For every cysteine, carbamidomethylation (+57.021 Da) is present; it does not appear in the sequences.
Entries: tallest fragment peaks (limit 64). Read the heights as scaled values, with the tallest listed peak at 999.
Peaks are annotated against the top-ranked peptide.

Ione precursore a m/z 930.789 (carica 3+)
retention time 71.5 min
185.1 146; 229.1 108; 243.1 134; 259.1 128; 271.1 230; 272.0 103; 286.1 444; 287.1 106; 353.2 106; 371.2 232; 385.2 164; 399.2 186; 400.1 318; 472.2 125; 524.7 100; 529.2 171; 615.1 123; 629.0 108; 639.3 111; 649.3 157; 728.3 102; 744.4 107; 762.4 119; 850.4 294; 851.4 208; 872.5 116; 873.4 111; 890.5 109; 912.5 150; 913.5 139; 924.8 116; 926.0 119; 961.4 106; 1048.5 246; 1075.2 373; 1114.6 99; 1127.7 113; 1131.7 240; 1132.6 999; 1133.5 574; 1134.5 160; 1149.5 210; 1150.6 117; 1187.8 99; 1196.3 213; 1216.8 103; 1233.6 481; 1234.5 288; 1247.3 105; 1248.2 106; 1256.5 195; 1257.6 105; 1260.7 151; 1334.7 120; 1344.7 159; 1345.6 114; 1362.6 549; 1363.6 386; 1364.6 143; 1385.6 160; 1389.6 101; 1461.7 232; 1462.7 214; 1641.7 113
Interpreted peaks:
* 649.3 = y5+
* 762.4 = y6+ +I
* 890.5 = y7+ +Q
* 961.4 = y8+ +A
* 1048.5 = y9+ +S
* 1149.5 = y10+ +T
* 639.3 = y12++ +GA
* 1334.7 = y13+ +G
* 1075.2 = y20++
* 1131.7 = y21++ +I
* 1196.3 = y22++ +E
* 1260.7 = y23++ +E
* 271.1 = b2+ +(fo)-EL
* 400.1 = b3+ +E
* 529.2 = b4+ +E
* 1256.5 = b10+
* 629.0 = b10++
* 1385.6 = b11+ +E
* 1641.7 = b15+
* 371.2 = y3-H2O+
* 744.4 = y6-H2O+
* 1132.6 = y10-NH3+
* 243.1 = a2+
* 924.8 = p-H2O+++
* 1133.5 = y10-NH3+ isotope
* 1150.6 = y10+ isotope
* 1257.6 = b10+ isotope
Sequences that fit:
  (fo)-ELEEISERLEEAGGATSAQIEMNKK, 85%
Calculated monoisotopic mass: 2789.3389 Da
Cleavages seen: 14 of 24
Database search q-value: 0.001

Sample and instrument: Derived from Homo sapiens. Cleavage enzyme: trypsin. The peptide ions were fragmented by HCD; the mass spectrometer was Orbitrap Fusion Lumos. Expect fragment mass errors of up to 0.5 m/z.